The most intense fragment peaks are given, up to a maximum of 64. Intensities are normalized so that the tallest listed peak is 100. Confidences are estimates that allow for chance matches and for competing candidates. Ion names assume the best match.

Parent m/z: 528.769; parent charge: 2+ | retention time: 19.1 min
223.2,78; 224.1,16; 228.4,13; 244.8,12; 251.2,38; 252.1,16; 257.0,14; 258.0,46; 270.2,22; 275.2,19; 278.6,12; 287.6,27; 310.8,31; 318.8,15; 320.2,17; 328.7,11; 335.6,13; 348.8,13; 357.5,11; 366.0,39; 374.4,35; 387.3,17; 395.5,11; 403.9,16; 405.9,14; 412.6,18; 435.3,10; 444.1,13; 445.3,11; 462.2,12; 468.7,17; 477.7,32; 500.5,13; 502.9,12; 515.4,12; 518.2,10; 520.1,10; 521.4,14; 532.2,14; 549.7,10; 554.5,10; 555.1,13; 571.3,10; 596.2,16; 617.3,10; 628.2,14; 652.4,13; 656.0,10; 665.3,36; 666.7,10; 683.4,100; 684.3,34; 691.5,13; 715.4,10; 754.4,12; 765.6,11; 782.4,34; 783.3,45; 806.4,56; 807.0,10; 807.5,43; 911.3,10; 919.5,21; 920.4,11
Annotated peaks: 275.2 is y2 +QK | 374.4 is y3 +V | 691.5 is y6 +STE | 806.4 is y7 +D | 403.9 is y7^2 | 919.5 is y8 +I | 251.2 is b2 +HI | 683.4 is b6 | 782.4 is b7 +V | 435.3 is b4-18 | 665.3 is b6-18 | 223.2 is a2 | 684.3 is b6 13C | 920.4 is y8 13C
Best hit: HIDSTEVQK
Estimated confidence: 0.99
Formula: C44H73N13O17 | Calculated mass: 1055.5247 Da | Matched intensity: 38% | Cleavages seen: 5 of 8 | Residues whose order the peaks leave open: S4-E6, Q8-K9

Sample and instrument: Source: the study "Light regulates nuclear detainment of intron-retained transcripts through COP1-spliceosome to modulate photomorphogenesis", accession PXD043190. Derived from Arabidopsis thaliana. The digest was prepared with trypsin. MS instrument: Orbitrap Fusion | fragmentation: HCD. Expect fragment mass errors of up to 0.5 m/z.